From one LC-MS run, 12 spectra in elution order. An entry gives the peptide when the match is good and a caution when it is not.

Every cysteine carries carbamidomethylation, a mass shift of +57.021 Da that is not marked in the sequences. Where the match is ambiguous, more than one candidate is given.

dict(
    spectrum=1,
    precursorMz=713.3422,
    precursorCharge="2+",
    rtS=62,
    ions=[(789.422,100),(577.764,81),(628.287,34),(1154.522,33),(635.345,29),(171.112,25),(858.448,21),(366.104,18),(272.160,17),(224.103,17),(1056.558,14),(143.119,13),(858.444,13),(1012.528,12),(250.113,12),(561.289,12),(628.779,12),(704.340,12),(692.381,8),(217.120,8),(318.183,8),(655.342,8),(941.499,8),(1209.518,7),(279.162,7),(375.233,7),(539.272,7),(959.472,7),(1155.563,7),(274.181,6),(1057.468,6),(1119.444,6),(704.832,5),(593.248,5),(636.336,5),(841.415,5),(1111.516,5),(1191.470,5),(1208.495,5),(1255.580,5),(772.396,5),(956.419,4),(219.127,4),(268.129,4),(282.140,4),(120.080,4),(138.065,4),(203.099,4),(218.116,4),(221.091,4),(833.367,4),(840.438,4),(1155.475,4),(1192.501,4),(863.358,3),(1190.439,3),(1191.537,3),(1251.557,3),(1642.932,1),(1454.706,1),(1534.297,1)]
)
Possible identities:
1. AVTPTS[+79.9663]PGPYTVR: 99%
Theoretical neutral mass: 1424.6701 Da
Mass error: -0.2 ppm
Intensity explained: 62%
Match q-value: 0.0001
Precursor neutral mass: 1424.670 Da
Peaks accounted for: a2 at 143.119; b2 at 171.112; b3 at 272.160; internal-PTS[+79.9663] at 366.104; y3 at 375.233; y10^2 at 577.764; y11^2 at 628.287; y5 at 635.345; b7-98 at 636.336; prec-18^2 at 704.340; prec-17^2 at 704.832; y7-17 at 772.396; y7 at 789.422; y8-98 at 858.448; y8 at 956.419; y9 at 1057.468; y10 at 1154.522; b12 at 1251.557; y11 at 1255.580

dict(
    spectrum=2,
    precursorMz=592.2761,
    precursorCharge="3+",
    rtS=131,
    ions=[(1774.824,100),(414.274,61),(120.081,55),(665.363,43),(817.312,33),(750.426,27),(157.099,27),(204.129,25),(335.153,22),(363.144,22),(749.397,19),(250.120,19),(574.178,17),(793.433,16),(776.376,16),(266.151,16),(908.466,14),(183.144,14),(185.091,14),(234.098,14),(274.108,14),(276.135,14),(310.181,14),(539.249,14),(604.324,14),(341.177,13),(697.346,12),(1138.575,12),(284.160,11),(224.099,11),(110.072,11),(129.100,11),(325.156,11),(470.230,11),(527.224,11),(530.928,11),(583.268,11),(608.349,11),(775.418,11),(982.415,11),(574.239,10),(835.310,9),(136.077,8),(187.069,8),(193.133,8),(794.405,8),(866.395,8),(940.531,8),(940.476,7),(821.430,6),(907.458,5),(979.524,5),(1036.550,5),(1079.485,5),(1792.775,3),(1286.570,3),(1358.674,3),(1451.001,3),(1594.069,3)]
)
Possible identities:
1. SPVGES[+79.9663]PTFQGGHPLGK: 95%
Theoretical neutral mass: 1773.8087 Da
Mass error: -1.3 ppm
Intensity explained: 41%
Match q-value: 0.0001
Precursor neutral mass: 1773.806 Da
Peaks accounted for: imm H at 110.072; imm F at 120.081; y1-18 at 129.100; a2 at 157.099; b2 at 185.091; b3-18 at 266.151; b3 at 284.160; b4 at 341.177; y4 at 414.274; b5 at 470.230; b6-98 at 539.249; y12-98^2 at 604.324; y6 at 608.349; y7 at 665.363; y14-98^2 at 697.346; y8 at 793.433; b8-18 at 817.312; b8 at 835.310

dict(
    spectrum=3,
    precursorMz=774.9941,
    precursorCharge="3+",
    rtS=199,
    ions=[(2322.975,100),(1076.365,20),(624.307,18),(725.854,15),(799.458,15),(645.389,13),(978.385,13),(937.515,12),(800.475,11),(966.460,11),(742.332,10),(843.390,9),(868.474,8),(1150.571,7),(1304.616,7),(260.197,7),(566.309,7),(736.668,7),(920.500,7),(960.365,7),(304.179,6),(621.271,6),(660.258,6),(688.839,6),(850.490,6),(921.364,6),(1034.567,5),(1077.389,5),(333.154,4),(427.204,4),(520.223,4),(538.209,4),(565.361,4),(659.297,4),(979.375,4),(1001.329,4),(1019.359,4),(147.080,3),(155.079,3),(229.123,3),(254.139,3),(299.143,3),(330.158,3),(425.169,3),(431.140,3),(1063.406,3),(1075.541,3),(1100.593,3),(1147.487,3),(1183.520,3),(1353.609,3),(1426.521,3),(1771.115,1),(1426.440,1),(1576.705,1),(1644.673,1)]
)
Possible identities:
1. S[+79.9663]SSSM[+15.9949]RESAGPPSS[+79.9663]PGGSGALLK: 30%
2. SS[+79.9663]SSM[+15.9949]RESAGPPSS[+79.9663]PGGSGALLK: 25%
3. SSS[+79.9663]SM[+15.9949]RESAGPPSS[+79.9663]PGGSGALLK: 20%
4. SSSS[+79.9663]M[+15.9949]RESAGPPSS[+79.9663]PGGSGALLK: 15%
Localization is not certain.
Precursor neutral mass: 2321.960 Da
Peaks accounted for, assuming the first: y2 at 260.197; b7^2 at 431.140; y13^2 at 624.307; y7 at 645.389; prec-98^3 at 742.332; y9 at 799.458; y10-98 at 868.474; b9-98 at 921.364; y10 at 966.460; b10-98 at 978.385; b9-18 at 1001.329; b9 at 1019.359; b10 at 1076.365; y12 at 1150.571; y14 at 1304.616; b14-98 at 1426.521

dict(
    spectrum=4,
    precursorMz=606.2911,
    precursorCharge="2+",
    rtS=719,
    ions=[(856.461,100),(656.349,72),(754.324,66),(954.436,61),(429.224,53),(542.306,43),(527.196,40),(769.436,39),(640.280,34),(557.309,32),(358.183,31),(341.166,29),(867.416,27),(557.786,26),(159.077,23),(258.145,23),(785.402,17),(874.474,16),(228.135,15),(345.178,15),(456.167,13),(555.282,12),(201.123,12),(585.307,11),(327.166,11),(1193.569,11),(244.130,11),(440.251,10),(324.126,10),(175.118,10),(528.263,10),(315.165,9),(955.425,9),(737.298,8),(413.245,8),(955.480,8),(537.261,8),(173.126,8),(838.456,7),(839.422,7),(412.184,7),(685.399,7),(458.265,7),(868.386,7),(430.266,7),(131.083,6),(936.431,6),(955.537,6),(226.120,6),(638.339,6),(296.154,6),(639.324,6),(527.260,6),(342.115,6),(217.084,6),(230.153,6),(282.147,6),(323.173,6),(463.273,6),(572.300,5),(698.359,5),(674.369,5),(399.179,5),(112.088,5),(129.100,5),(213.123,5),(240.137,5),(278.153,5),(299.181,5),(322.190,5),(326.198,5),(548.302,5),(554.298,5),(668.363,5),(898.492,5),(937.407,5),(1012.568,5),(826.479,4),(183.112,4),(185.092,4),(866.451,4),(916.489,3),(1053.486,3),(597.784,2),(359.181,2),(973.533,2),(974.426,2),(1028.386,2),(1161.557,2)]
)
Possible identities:
1. TGVSLNLANS[+79.9663]R: 99%
Theoretical neutral mass: 1210.5707 Da
Mass error: -2.5 ppm
Intensity explained: 73%
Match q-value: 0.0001
Precursor neutral mass: 1210.568 Da
Peaks accounted for: imm R-17 at 112.088; a2 at 131.083; b2 at 159.077; y1 at 175.118; internal-SL-18 at 183.112; internal-SL at 201.123; internal-GVS-18 at 226.120; internal-LN at 228.135; a3 at 230.153; b3-18 at 240.137; internal-GVS at 244.130; b3 at 258.145; internal-SLN at 315.165; b4-18 at 327.166; y2 at 342.115; b4 at 345.178; y3-98 at 358.183; y4-98 at 429.224; a5 at 430.266; b5-18 at 440.251; y3 at 456.167; b5 at 458.265; y4 at 527.196; y9^2 at 527.260; y5-98 at 542.306; b6-18 at 554.298; b6-17 at 555.282; prec-98^2 at 557.309; b6 at 572.300; prec-17^2 at 597.784; y5 at 640.280; y6-98 at 656.349; b7-17 at 668.363; b7 at 685.399; y6-17 at 737.298; y6 at 754.324; y7-98 at 769.436; y8-98 at 856.461; y7 at 867.416; y8-18 at 936.431; y8-17 at 937.407; y8 at 954.436; y9-98 at 955.537; y10-98 at 1012.568

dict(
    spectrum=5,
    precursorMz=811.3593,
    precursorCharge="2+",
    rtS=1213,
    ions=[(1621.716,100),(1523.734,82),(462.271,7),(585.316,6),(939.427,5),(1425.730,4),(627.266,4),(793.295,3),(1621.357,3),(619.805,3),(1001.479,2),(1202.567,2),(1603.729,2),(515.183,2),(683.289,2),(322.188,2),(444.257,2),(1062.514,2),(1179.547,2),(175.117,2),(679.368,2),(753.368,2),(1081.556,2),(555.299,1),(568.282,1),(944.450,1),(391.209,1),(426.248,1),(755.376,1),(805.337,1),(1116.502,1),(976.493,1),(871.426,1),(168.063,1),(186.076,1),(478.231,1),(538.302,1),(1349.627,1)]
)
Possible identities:
1. VGEGYGYGRPPS[+79.9663]FR: 90%
Theoretical neutral mass: 1620.7086 Da
Mass error: -2.8 ppm
Intensity explained: 48%
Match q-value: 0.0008
Precursor neutral mass: 1620.704 Da
Peaks accounted for: y1 at 175.117; y2 at 322.188; y3-98 at 391.209; y5-98 at 585.316; y11-98^2 at 619.805; y5 at 683.289; b9 at 939.427; y9 at 1116.502; b12-98 at 1202.567; b13-98 at 1349.627; prec at 1621.716

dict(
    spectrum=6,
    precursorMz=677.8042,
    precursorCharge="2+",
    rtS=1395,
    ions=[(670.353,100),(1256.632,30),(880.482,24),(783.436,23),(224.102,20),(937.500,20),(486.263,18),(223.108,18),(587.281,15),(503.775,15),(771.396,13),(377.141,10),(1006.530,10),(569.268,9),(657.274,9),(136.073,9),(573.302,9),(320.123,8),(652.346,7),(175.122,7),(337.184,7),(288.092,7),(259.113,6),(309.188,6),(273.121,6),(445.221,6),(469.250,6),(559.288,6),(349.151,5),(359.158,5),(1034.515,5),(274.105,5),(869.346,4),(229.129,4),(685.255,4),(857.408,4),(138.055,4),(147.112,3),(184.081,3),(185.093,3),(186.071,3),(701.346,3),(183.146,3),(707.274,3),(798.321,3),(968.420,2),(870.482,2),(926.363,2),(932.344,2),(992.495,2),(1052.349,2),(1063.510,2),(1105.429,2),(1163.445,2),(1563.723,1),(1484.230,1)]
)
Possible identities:
1. SYS[+79.9663]GPLPSPVDR: 85%
2. S[+79.9663]YSGPLPSPVDR: 10%
Localization is not certain.
Theoretical neutral mass: 1353.5966 Da
Mass error: -2.0 ppm
Intensity explained: 60%
Precursor neutral mass: 1353.594 Da
Peaks accounted for, assuming the first: imm Y at 136.073; a2 at 223.108; y2-17 at 273.121; b3-98 at 320.123; b4-98 at 377.141; y9^2 at 469.250; y4 at 486.263; y10-98^2 at 503.775; y5 at 573.302; b6-98 at 587.281; y6-18 at 652.346; y6 at 670.353; b6 at 685.255; y7 at 783.436; b8 at 869.346; y8 at 880.482; y9 at 937.500; y10-98 at 1006.530

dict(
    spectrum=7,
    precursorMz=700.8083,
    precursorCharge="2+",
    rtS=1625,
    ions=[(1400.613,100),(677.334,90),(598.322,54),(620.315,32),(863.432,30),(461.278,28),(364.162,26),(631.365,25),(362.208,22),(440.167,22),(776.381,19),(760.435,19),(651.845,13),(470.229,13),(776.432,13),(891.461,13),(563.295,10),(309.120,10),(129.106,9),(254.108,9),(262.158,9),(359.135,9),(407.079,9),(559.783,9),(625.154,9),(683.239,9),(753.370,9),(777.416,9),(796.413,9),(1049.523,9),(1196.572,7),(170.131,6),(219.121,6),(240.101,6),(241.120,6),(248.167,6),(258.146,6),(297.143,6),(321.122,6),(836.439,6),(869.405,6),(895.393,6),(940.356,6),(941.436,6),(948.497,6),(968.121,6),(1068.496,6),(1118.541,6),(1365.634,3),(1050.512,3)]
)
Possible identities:
1. S[+79.9663]PSGTMEGIVNTK: 50%
2. SPS[+79.9663]GTMEGIVNTK: 45%
Localization is not certain.
Precursor neutral mass: 1399.602 Da
Peaks accounted for, assuming the first: y2 at 248.167; y3 at 362.208; y4 at 461.278; y11-18^2 at 559.783; y6 at 631.365; y7 at 760.435; y8 at 891.461; b9 at 940.356; b10-98 at 941.436; y10 at 1049.523; y11-18 at 1118.541

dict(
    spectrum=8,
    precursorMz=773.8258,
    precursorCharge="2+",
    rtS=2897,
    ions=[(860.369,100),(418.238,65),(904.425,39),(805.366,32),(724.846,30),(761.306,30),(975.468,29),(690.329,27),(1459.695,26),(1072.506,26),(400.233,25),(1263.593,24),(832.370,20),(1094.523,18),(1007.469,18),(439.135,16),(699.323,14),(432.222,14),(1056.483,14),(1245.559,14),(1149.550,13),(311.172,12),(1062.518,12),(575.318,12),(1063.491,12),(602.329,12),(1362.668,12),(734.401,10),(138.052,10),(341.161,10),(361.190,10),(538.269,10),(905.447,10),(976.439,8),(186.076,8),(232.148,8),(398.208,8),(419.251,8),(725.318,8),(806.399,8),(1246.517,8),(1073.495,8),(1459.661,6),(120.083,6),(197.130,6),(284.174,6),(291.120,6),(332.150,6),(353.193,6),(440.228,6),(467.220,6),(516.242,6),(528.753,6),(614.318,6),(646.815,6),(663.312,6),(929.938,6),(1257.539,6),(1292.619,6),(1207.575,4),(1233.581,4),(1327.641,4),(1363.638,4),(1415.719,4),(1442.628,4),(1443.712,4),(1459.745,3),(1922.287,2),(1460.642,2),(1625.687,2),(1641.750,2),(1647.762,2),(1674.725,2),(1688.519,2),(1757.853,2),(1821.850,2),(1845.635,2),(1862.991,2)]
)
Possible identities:
1. S[+79.9663]SPTSFEEAVAEGR: 65%
2. SS[+79.9663]PTSFEEAVAEGR: 30%
Localization is not certain.
Precursor neutral mass: 1545.637 Da
Peaks accounted for, assuming the first: imm F at 120.083; y3 at 361.190; y4 at 432.222; y6 at 602.329; y12^2 at 646.815; y13^2 at 690.329; prec-98^2 at 724.846; y10 at 1094.523; y12 at 1292.619

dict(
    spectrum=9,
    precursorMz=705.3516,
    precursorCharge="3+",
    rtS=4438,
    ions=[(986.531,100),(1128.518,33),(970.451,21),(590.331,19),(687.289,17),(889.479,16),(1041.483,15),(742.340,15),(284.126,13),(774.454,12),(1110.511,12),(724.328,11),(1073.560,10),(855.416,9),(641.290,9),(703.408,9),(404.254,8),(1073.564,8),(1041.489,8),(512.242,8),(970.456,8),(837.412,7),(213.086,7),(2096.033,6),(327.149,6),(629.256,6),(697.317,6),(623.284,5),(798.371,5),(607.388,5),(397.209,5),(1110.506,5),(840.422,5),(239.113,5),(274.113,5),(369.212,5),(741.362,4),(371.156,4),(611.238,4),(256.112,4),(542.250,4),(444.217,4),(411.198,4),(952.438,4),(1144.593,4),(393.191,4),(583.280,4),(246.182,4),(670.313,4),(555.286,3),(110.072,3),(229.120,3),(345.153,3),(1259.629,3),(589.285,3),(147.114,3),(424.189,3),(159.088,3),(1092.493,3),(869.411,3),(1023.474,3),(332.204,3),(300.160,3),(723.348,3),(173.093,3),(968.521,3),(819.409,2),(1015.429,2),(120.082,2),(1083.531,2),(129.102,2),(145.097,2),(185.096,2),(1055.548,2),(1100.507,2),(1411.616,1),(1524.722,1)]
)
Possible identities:
1. TATHTETLDASPDAIWSAVK: 99%
Theoretical neutral mass: 2113.0328 Da
Mass error: +0.1 ppm
Intensity explained: 70%
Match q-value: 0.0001
Precursor neutral mass: 2113.033 Da
Peaks accounted for: imm H at 110.072; y1-18 at 129.102; a2 at 145.097; y1 at 147.114; b2 at 173.093; internal-PD at 213.086; internal-LD at 229.120; internal-TH at 239.113; y2 at 246.182; internal-PDA at 284.126; internal-DASP at 371.156; b4-18 at 393.191; internal-PDAI at 397.209; y4 at 404.254; b4 at 411.198; b5 at 512.242; y5 at 590.331; b6-18 at 623.284; b6 at 641.290; b14-18^2 at 697.317; y6 at 703.408; b7-18 at 724.328; b7 at 742.340; y7 at 774.454; b8-18 at 837.412; b8 at 855.416; y8 at 889.479; b9-18 at 952.438; y9-18 at 968.521; b9 at 970.451; y9 at 986.531; b10-18 at 1023.474; b10 at 1041.483; y10-18 at 1055.548; y10 at 1073.564; b11-18 at 1110.506; b11 at 1128.518; y11 at 1144.593; y12 at 1259.629; b14 at 1411.616; b15 at 1524.722

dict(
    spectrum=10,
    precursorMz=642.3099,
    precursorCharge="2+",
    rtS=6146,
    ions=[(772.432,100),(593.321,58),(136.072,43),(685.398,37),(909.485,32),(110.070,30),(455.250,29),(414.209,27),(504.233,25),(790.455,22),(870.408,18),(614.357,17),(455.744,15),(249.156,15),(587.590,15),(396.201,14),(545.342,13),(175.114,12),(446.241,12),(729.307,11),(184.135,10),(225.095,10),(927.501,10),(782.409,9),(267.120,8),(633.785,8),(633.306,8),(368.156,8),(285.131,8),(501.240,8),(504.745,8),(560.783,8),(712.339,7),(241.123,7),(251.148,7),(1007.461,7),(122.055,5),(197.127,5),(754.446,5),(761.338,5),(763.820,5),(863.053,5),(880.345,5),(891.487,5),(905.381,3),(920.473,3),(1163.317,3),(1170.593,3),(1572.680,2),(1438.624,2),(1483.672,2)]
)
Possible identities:
1. YIHSAS[+79.9663]ASVLR: 95%
Theoretical neutral mass: 1282.6071 Da
Mass error: -1.4 ppm
Intensity explained: 63%
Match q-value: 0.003
Precursor neutral mass: 1282.605 Da
Peaks accounted for: imm H at 110.070; a2 at 249.156; internal-IH at 251.148; b3-18 at 396.201; b3 at 414.209; y9-98^2 at 455.250; b4 at 501.240; y9^2 at 504.233; y5 at 545.342; y10^2 at 560.783; prec-98^2 at 593.321; y6-98 at 614.357; prec-18^2 at 633.306; y7-98 at 685.398; y6 at 712.339; y8-98 at 772.432; y8 at 870.408; y9-98 at 909.485; y9 at 1007.461

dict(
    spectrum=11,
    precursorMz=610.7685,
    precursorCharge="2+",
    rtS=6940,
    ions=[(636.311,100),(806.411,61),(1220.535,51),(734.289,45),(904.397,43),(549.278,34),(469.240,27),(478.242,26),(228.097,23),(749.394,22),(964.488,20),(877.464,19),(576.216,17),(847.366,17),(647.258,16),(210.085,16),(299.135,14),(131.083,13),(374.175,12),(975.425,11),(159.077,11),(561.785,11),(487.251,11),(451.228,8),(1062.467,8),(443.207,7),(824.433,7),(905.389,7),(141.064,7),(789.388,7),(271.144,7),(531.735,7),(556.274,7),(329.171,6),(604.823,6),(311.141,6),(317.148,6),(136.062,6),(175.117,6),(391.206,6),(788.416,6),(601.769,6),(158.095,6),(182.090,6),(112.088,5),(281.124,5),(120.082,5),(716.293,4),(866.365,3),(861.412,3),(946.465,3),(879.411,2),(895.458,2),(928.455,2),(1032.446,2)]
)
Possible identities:
1. GTSAGLSASFS[+79.9663]R: 90%
2. GTSAGLSAS[+79.9663]FSR: 5%
Localization is not certain.
Theoretical neutral mass: 1219.5234 Da
Mass error: -0.8 ppm
Intensity explained: 84%
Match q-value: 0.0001
Precursor neutral mass: 1219.522 Da
Peaks accounted for, assuming the first: imm R-17 at 112.088; imm F at 120.082; a2 at 131.083; b2-18 at 141.064; y1-17 at 158.095; b2 at 159.077; y1 at 175.117; b3-18 at 228.097; b4-18 at 299.135; b4 at 317.148; y3-98 at 391.206; b6-18 at 469.240; y4-98 at 478.242; b6 at 487.251; y10^2 at 531.735; y5-98 at 549.278; b7-18 at 556.274; prec-98^2 at 561.785; y4 at 576.216; prec-18^2 at 601.769; y6-98 at 636.311; y5 at 647.258; y6 at 734.289; y7-98 at 749.394; y8-98 at 806.411; y7 at 847.366; b10-18 at 861.412; y9-98 at 877.464; b10 at 879.411; y8 at 904.397; y10-98 at 964.488; y9 at 975.425; y10 at 1062.467; prec at 1220.535

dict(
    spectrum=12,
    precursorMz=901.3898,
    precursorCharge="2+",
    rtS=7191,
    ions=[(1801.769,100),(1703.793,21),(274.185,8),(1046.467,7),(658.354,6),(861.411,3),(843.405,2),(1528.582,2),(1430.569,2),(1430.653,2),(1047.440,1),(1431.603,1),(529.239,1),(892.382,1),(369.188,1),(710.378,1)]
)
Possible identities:
1. DAARDEFTAS[+79.9663]PTADVR: 55%
2. DAARDEFT[+79.9663]ASPTADVR: 5%
Localization is not certain.
Precursor neutral mass: 1800.765 Da
Peaks accounted for, assuming the first: y2 at 274.185; b5 at 529.239; y6 at 658.354; prec-18^2 at 892.382; b10-98 at 1046.467; b14 at 1528.582; prec at 1801.769

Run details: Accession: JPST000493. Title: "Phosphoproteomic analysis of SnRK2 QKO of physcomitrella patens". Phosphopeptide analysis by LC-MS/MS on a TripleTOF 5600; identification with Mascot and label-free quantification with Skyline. The sample: organism: Physcomitrella patens. The peptides result from digestion with trypsin. Data acquired on TripleTOF 5600.